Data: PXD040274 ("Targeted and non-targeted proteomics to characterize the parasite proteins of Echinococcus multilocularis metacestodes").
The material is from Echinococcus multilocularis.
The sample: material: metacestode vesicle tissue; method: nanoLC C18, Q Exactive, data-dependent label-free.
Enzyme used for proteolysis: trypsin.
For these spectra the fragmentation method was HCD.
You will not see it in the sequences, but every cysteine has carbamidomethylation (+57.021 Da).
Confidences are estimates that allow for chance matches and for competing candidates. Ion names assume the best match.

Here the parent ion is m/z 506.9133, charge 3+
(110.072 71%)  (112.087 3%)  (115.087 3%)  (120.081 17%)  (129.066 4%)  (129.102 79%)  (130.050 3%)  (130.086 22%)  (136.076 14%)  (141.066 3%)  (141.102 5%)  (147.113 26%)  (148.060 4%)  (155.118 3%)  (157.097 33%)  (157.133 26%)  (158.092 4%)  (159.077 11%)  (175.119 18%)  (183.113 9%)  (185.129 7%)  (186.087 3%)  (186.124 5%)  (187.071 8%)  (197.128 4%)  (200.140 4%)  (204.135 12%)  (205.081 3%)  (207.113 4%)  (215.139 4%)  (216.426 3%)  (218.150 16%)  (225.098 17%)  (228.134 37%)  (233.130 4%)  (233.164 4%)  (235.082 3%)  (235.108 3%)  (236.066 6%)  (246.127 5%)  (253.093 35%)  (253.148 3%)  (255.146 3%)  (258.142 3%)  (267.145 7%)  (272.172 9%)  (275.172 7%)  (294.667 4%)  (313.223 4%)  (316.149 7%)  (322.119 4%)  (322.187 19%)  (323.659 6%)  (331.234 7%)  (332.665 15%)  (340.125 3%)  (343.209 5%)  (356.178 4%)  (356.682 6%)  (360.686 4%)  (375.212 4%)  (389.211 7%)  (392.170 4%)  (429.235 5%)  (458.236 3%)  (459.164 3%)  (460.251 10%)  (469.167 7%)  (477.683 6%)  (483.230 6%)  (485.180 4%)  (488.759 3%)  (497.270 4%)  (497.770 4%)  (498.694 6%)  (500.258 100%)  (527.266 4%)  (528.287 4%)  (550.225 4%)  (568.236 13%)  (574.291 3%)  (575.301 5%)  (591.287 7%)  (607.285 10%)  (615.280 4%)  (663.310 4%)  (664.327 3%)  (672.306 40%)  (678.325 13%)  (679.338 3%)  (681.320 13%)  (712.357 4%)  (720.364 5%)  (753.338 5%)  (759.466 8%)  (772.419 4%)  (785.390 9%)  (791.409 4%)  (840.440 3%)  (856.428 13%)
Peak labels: y1 at 147.113, y2 at 204.135, y3 at 275.172, y4 at 389.211, y5 at 460.251, y6 at 591.287, y7 at 678.325, y8 at 791.409, b2 at 225.098, y1-H2O at 129.102, y1-NH3 at 130.086, y2-H2O at 186.124, y3-NH3 at 258.142, b6-CH4SO at 664.327, imm H at 110.072
Ranked matches: {"HSKPMM[Oxidation]LSMANAGK": "tentative, 55%", "HSKPM[Oxidation]MLSMANAGK": "tentative, 45%"}
Organism: Echinococcus multilocularis
Neutral mass: 1517.718 Da